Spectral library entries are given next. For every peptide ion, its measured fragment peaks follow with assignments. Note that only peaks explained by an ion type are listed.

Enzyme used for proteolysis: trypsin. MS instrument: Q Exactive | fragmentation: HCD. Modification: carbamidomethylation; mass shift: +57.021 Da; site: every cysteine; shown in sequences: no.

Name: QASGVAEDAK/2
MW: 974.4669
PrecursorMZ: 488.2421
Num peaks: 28
101.071 7 a(1)
102.055 12 imm E
129.102 100 y(1)-18
130.086 39 y(1)-17
147.113 91 y(1)
172.107 13 a(2)
182.092 15 b(2)-18
183.076 8 b(2)-17
200.103 4 b(2)
200.139 4 y(2)-18
201.123 11 y(2)-17
218.149 43 y(2)
226.119 4 int. SGV-18
244.131 10 int. SGV
269.123 3 b(3)-18
316.114 12 int. AED
326.146 7 b(4)-18
327.129 4 b(4)-17
333.176 17 y(3)
387.150 3 int. AEDA
425.214 12 b(5)-18
462.220 7 y(4)
496.255 3 b(6)-18
533.255 34 y(5)
632.326 7 y(6)
689.344 3 y(7)
740.322 12 b(8)-18
776.378 11 y(8)
Certainty: near certain, 99%

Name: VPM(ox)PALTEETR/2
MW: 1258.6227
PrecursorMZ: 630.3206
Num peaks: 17
102.055 11 imm E
158.092 6 y(1)-17
169.133 11 a(2)
175.119 20 y(1)
197.129 10 b(2)
259.138 3 y(2)-17
276.167 27 y(2)
280.165 8 b(3)-64
458.739 12 y(8)(2+)
534.253 4 y(4)
580.782 3 y(10)(2+)
635.293 14 y(5)
748.377 14 y(6)
819.416 13 y(7)
899.446 3 y(8)-17
916.472 100 y(8)
999.506 20 y(9)-64
Certainty: near certain, 99%